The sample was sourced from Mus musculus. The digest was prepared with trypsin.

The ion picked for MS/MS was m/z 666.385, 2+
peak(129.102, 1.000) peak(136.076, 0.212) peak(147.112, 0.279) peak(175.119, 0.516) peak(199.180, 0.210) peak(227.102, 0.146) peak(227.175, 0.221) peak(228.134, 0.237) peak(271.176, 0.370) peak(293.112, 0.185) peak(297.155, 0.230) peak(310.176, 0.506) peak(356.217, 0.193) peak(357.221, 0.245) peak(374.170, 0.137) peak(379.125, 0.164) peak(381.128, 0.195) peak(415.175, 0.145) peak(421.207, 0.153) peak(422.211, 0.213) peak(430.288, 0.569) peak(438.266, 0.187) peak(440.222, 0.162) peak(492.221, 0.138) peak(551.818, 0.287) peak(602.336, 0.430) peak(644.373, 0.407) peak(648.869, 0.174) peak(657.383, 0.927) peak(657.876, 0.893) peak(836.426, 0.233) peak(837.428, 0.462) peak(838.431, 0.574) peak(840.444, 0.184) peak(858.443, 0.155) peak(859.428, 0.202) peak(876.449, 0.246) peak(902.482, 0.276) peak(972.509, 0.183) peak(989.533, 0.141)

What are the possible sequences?
1. KTILTTEDRVR: 0.99

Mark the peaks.
175.119 y1
430.288 y3
876.449 y7
989.533 y8
551.818 y9^2
602.336 y10^2
902.482 b8
858.443 y7-H2O
859.428 y7-NH3
972.509 y8-NH3
657.383 precursor-H2O^2
657.876 precursor-NH3^2

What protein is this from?
Flavin-containing monooxygenase 5 (Fmo5, P97872), residues 486 to 496.